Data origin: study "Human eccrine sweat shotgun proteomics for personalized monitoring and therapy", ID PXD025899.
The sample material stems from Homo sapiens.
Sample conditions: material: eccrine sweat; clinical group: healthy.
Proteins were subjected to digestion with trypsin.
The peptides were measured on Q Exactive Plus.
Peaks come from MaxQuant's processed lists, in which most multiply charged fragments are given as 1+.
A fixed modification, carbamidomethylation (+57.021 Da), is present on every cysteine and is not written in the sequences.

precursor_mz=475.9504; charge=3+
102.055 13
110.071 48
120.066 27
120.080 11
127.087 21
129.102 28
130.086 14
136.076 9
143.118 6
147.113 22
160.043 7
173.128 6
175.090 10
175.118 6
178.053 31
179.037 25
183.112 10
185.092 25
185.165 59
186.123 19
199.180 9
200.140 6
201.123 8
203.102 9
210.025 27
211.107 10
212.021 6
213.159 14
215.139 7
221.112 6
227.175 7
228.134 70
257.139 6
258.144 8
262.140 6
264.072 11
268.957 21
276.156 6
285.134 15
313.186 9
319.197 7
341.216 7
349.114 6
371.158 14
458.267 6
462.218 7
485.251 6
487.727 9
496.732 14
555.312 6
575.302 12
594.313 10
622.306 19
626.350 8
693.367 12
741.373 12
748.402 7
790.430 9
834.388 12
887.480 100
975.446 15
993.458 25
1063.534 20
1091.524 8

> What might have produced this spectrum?
VILNVPSKLEADK
Reliability: very high, 99%

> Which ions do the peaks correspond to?
- 147.113: y1
- 262.140: y2
- 462.218: y4
- 575.302: y5
- 790.430: y7
- 887.480: y8
- 213.159: b2
- 129.102: y1-H2O
- 130.086: y1-NH3
- 185.165: a2
- 313.186: internal PSK
- 341.216: internal ILN
- 555.312: internal PSKLE
- 626.350: internal PSKLEA
- 102.055: imm E

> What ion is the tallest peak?
That peak, m/z 887.480, is y8: the last 8 residues (PSKLEADK), charge 1+.